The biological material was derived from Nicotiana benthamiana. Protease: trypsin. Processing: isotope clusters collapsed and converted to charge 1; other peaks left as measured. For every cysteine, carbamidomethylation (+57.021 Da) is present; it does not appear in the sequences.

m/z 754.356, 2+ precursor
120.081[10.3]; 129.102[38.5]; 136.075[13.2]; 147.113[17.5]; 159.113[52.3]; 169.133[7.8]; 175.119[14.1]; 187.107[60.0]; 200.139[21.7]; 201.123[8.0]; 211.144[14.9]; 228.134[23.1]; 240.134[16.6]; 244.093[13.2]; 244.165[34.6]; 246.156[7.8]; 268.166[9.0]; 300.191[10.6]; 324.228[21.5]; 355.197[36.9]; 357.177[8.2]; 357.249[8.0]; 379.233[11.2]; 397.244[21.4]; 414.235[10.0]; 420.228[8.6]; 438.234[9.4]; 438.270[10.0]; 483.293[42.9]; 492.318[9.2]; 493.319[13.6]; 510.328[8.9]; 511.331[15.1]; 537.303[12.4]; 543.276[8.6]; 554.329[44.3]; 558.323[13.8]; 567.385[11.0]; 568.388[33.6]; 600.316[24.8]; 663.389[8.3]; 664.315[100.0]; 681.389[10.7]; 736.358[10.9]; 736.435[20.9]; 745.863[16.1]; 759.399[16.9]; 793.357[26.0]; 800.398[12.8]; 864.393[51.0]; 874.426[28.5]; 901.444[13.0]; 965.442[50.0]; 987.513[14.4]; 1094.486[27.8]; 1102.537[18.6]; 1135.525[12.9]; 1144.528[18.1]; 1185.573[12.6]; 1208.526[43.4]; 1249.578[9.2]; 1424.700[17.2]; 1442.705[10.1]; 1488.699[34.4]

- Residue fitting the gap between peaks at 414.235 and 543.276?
  Here the gap is 129.041, a match for glutamate (E) with its residue mass of 129.043.

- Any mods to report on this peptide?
  Yes. Modification list: oxidation on M10.

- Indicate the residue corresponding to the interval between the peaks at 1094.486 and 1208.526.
  The separation is 114.040, consistent with asparagine (N) at residue mass 114.043.

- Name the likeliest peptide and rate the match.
  SVLNETAEPM[Oxidation]CLK, 90%

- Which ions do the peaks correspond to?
  147.113 → y1
420.228 → y3
664.315 → y5
793.357 → y6
864.393 → y7
965.442 → y8
1094.486 → y9
1208.526 → y10
187.107 → b2
300.191 → b3
414.235 → b4
543.276 → b5
129.102 → y1-H2O
600.316 → y5-CH4SO
800.398 → y7-CH4SO
901.444 → y8-CH4SO
1144.528 → y10-CH4SO
159.113 → a2
357.177 → internal-LNE

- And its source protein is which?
  Nuclear pore complex protein Nup85 (NbNup75b, W6JLG9), residues 161 to 173.

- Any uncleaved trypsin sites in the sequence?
  The peptide contains none.

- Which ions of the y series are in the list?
  y1, y3, y5, y6, y7, y8, y9 and y10.